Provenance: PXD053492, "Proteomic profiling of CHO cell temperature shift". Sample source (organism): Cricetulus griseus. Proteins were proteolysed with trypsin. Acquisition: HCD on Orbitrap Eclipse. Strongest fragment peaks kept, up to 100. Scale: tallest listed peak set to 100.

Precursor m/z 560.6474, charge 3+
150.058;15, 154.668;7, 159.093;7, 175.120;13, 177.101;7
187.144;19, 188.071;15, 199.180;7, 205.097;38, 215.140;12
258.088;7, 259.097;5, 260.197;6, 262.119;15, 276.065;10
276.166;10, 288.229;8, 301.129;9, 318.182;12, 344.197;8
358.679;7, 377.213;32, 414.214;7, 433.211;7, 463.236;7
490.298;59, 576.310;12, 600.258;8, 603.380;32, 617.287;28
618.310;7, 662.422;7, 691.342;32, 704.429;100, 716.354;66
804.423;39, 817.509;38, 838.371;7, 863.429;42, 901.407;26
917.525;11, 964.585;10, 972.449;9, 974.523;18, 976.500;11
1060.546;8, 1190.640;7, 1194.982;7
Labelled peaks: y1 +R at 175.120, y2 +T at 276.166, y3 +T at 377.213, y4 +L at 490.298, y5 +I at 603.380, y6 +T at 704.429, y7 +I at 817.509, y8 +F at 964.585, b6 at 617.287, b7 +V at 716.354, b7^2 at 358.679, b8 +F at 863.429, b9 +I at 976.500, b11 +TI at 1190.640, b6-NH3 at 600.258, int(IT-CO) at 187.144, int(IT) at 215.140
Proposed peptides:
1. KGTDTNVFITILTTR, probability 0.99
Mods: none
Monoisotopic mass: 1678.9254 Da
Precursor error: -3.0 ppm
Share of listed intensity explained: 56%
Bonds covered: 9 of 14
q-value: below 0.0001
Precursor neutral mass: 1678.920 Da
Order not fixed by the main ion series: K1-N6